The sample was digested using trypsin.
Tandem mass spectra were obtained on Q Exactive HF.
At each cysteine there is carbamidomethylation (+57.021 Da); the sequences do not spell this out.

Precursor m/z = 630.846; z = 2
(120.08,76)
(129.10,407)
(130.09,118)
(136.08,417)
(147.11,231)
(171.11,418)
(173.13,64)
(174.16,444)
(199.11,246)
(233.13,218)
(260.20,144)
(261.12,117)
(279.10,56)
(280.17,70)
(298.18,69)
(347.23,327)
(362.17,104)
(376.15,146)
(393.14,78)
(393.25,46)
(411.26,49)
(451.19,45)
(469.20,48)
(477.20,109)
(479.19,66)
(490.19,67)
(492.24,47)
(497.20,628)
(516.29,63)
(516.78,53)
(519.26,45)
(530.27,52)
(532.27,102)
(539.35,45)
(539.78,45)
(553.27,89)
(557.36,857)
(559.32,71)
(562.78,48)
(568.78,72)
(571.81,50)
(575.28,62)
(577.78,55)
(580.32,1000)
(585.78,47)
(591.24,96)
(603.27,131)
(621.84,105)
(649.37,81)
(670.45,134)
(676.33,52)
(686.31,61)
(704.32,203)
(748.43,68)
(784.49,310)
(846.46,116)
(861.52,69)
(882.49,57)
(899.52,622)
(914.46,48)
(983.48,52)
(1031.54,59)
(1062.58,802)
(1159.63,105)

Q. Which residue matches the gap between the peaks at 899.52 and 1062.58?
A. The residue mass of tyrosine (Y) is 163.06, which matches the gap of 163.06.

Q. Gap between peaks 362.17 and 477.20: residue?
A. The spacing comes out at 115.03. That corresponds to aspartate (D), residue mass 115.03.

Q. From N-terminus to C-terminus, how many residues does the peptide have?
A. Length: 11 residues.

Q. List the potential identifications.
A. TPYDNLPISLK
Match probability: 0.99
Lower-ranked matches: none found

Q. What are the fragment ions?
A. 147.11 -> y(1), 260.20 -> y(2), 347.23 -> y(3), 557.36 -> y(5), 670.45 -> y(6), 784.49 -> y(7), 899.52 -> y(8), 1062.58 -> y(9), 1159.63 -> y(10), 580.32 -> y(10)^2, 199.11 -> b(2), 362.17 -> b(3), 477.20 -> b(4), 591.24 -> b(5), 704.32 -> b(6), 914.46 -> b(8), 129.10 -> y(1)-H2O, 130.09 -> y(1)-NH3, 539.35 -> y(5)-H2O, 882.49 -> y(8)-NH3, 571.81 -> y(10)-NH3^2, 686.31 -> b(6)-H2O, 983.48 -> b(9)-H2O, 171.11 -> a(2), 676.33 -> a(6), 621.84 -> precursor-H2O^2, 233.13 -> int. PY-CO, 261.12 -> int. PY, 279.10 -> int. YD, 280.17 -> int. PIS-H2O, 298.18 -> int. PIS, 376.15 -> int. PYD, 393.14 -> int. YDN, 411.26 -> int. LPIS, 490.19 -> int. PYDN, 603.27 -> int. PYDNL, 136.08 -> immonium Y

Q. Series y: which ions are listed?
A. y1, y2, y3, y5, y6, y7, y8, y9 and y10.